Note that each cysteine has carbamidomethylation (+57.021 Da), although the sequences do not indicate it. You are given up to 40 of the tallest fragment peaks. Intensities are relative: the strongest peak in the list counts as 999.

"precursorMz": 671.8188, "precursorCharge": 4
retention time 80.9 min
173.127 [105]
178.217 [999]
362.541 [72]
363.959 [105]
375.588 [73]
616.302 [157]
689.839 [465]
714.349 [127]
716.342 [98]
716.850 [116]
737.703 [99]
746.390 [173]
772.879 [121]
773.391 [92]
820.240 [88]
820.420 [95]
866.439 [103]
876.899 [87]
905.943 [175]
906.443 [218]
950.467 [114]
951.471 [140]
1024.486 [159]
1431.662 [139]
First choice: EGSEAASK(+114.04)GDFLFSSDHLIEMATK
Confidence: 60%
Alternatives: other, 40%
Explained peaks:
616.302	y11^2+
689.839	y12^2+
737.703	y19^3+
746.390	y13^2+
905.943	y16^2+
906.443	y16^2+ iso1

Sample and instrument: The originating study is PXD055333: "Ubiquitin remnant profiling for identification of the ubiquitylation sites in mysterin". Taxon: Homo sapiens. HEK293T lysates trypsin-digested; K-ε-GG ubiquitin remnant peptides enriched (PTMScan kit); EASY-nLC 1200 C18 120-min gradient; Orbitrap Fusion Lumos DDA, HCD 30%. Recorded for this sample: strain: HEK293T; material: cells; extract: K-ε-GG ubiquitin remnant peptide enrichment. The digesting enzyme was trypsin. How were the spectra acquired? On Orbitrap Fusion Lumos, using HCD.